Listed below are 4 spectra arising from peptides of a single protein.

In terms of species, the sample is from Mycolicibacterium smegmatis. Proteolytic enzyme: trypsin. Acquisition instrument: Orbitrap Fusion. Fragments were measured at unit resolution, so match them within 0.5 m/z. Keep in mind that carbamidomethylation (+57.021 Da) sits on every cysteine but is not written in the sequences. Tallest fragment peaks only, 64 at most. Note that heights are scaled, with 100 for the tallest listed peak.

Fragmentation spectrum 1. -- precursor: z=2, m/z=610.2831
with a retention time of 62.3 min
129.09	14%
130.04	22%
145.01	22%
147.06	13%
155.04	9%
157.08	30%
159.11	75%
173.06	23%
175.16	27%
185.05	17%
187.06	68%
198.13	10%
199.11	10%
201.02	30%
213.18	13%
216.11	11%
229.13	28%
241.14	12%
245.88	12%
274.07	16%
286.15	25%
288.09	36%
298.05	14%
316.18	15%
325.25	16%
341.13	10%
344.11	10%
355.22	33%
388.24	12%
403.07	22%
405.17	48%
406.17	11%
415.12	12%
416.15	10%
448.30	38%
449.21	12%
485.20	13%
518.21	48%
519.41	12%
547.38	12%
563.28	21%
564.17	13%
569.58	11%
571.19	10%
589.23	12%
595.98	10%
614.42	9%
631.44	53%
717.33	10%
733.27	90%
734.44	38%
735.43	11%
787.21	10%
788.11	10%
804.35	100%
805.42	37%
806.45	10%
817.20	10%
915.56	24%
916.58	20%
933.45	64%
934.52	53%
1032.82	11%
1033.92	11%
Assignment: DGDDWIINGSK
Estimated confidence: 0.99
Assignments: 147.06: y1 +K, 405.17: y4 +NGS, 518.21: y5 +I, 631.44: y6 +I, 316.18: y6(2+), 173.06: b2 +DG, 288.09: b3 +D, 403.07: b4 +D, 589.23: b5 +W, 129.09: y1-18, 130.04: y1-17, 216.11: y2-18, 155.04: b2-18, 571.19: b5-18, 145.01: a2, 159.11: imm. W, 406.17: y4 iso1

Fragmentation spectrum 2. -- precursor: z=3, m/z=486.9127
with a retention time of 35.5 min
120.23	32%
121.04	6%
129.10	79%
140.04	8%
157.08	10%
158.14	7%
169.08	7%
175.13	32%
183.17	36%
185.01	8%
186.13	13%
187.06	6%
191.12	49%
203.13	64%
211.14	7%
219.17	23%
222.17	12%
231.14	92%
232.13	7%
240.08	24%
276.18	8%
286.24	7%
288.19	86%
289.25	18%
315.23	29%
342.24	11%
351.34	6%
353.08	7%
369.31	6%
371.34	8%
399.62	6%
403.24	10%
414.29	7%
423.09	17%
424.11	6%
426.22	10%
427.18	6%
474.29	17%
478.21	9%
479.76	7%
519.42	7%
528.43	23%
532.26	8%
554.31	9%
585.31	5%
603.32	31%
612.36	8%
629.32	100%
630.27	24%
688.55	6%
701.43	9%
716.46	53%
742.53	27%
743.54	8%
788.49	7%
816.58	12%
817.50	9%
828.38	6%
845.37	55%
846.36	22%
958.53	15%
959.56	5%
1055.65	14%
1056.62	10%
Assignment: AFGQPIGSFQHNR
Estimated confidence: 0.99
Assignments: 175.13: y1 +R, 289.25: y2 +N, 426.22: y3 +H, 554.31: y4 +Q, 701.43: y5 +F, 351.34: y5(2+), 788.49: y6 +S, 845.37: y7 +G, 423.09: y7(2+), 958.53: y8 +I, 479.76: y8(2+), 1055.65: y9 +P, 528.43: y9(2+), 219.17: b2 +AF, 276.18: b3 +G, 157.08: y1-18, 828.38: y7-17, 519.42: y9-18(2+), 191.12: a2, 120.23: imm. F, 846.36: y7 iso1, 959.56: y8 iso1, 1056.62: y9 iso1

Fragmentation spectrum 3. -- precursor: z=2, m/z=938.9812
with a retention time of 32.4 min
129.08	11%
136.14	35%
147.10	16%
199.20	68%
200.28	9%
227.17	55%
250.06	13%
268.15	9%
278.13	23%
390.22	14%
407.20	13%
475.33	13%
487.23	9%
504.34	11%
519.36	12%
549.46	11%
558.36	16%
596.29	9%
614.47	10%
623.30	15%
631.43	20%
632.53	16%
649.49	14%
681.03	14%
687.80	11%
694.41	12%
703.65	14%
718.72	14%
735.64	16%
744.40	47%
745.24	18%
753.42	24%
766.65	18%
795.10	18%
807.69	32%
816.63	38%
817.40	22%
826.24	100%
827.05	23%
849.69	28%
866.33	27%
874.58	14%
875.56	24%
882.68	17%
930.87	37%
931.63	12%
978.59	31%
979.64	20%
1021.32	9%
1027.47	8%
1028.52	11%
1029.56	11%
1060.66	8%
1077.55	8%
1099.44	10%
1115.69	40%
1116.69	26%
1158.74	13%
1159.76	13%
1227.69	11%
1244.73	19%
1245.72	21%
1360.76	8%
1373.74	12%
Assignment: LIYNEEHEAFRQTVK
Estimated confidence: 0.99
Assignments: 147.10: y1 +K, 475.33: y4 +QTV, 631.43: y5 +R, 849.69: y7 +AF, 978.59: y8 +E, 1115.69: y9 +H, 558.36: y9(2+), 1244.73: y10 +E, 1373.74: y11 +E, 826.24: y13(2+) +YN, 882.68: y14(2+) +I, 227.17: b2 +LI, 390.22: b3 +Y, 504.34: b4 +N, 1028.52: b8, 1099.44: b9 +A, 816.63: b13(2+), 129.08: y1-18, 614.47: y5-17, 1227.69: y10-17, 487.23: b4-17, 199.20: a2, 744.40: b6-18 or y12(2+), 930.87: prec-17(2+), 136.14: imm. Y, 979.64: y8 iso1, 1116.69: y9 iso1

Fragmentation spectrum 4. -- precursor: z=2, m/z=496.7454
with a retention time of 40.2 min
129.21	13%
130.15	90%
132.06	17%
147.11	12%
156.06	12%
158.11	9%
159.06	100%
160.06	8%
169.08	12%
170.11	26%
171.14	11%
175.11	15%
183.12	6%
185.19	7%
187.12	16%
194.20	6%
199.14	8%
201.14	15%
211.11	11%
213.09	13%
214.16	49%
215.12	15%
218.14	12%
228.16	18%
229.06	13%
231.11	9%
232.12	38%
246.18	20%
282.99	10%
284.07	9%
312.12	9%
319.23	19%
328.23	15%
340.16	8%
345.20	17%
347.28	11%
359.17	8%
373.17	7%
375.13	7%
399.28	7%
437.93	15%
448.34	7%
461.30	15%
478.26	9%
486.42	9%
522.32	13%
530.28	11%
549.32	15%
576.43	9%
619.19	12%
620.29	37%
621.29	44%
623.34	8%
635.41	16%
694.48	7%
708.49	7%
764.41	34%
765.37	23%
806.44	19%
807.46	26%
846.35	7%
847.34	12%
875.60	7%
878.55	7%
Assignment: WWATETAK
Estimated confidence: 0.99
Assignments: 147.11: y1 +K, 218.14: y2 +A, 319.23: y3 +T, 448.34: y4 +E, 549.32: y5 +T, 620.29: y6 +A, 806.44: y7 +W, 373.17: b2 +WW, 846.35: b7, 129.21: y1-18, 130.15: y1-17, 201.14: y2-17, 345.20: a2

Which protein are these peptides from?
Acyl-[acyl-carrier-protein] dehydrogenase MbtN (MSMEI_5062, I7GDP0).

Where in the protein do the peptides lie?
LIYNEEHEAFRQTVK (4-18), DGDDWIINGSK (145-155), AFGQPIGSFQHNR (271-283), WWATETAK (322-329).

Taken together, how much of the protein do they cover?
47 of 380 residues (12%).